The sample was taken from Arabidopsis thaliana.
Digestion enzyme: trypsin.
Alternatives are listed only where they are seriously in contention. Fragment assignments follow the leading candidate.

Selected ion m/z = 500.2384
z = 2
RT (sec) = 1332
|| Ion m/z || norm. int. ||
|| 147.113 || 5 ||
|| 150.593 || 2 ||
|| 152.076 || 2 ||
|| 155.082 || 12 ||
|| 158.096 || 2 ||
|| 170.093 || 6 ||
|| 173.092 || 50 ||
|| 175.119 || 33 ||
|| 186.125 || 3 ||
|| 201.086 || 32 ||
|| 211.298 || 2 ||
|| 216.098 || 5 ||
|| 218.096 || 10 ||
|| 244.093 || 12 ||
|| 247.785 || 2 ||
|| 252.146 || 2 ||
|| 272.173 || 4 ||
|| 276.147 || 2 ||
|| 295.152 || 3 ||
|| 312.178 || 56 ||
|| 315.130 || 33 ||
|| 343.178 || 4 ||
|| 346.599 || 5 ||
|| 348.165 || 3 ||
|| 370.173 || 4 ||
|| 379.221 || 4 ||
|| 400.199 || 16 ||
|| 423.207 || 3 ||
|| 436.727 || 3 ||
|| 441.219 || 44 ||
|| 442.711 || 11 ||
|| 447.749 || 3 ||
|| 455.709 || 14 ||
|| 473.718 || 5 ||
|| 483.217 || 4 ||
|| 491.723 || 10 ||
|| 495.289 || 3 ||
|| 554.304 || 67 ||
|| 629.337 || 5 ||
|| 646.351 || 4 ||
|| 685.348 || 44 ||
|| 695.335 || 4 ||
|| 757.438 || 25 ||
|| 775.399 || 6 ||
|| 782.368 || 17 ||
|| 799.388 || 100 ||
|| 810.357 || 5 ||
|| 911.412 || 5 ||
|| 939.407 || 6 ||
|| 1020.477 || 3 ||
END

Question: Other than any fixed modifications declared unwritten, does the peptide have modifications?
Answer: No.

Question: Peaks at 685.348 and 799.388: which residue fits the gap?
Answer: The step is 114.040; asparagine (N) has residue mass 114.043 and matches it.

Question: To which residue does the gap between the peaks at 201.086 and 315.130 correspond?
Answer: The difference is 114.044, which corresponds to asparagine (N), residue mass 114.043.

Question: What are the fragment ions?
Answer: 175.119 [y1] | 312.178 [y2] | 441.219 [y3] | 554.304 [y4] | 685.348 [y5] | 343.178 [y5^2] | 799.388 [y6] | 400.199 [y6^2] | 201.086 [b2] | 315.130 [b3] | 295.152 [y2-NH3] | 423.207 [y3-H2O] | 782.368 [y6-NH3] | 911.412 [y7-NH3] | 455.709 [y7-H2O^2] | 173.092 [a2] | 491.723 [prec-NH3^2] | 216.098 [internal EN-CO] | 244.093 [internal EN]

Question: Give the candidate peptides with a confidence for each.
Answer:
1. AENMLEHR [99%]